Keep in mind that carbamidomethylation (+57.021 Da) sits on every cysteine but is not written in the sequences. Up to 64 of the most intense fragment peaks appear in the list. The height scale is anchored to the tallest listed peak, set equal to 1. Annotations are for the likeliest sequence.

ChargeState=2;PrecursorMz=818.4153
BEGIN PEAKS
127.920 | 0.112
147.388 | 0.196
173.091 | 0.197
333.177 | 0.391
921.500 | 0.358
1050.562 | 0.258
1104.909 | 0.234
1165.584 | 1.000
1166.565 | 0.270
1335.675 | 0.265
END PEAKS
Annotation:
1165.584,y_9
921.500,y_7
1050.562,y_8
Sequence: QWRDEIYDRNLK, fairly confident, 90%
Mass error: -0.3 ppm | Backbone bonds with an ion: 3 of 11 | Measured neutral mass: 1634.816 Da

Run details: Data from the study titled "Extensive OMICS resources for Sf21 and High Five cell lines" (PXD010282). Organisms in this study: Spodoptera frugiperda and Trichoplusia ni. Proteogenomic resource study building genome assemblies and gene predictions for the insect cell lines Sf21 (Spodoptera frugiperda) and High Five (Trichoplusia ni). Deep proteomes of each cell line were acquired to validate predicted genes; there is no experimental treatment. Recorded for this sample: strain: High Five; material: cells; extract: tryptic peptides, high pH reversed-phase prefractionated; method: MaxQuant Andromeda peak list, HCD FTMS. Peptides were produced with trypsin as the protease. Where isotope peaks gave a fragment's charge, it was converted to its singly charged m/z.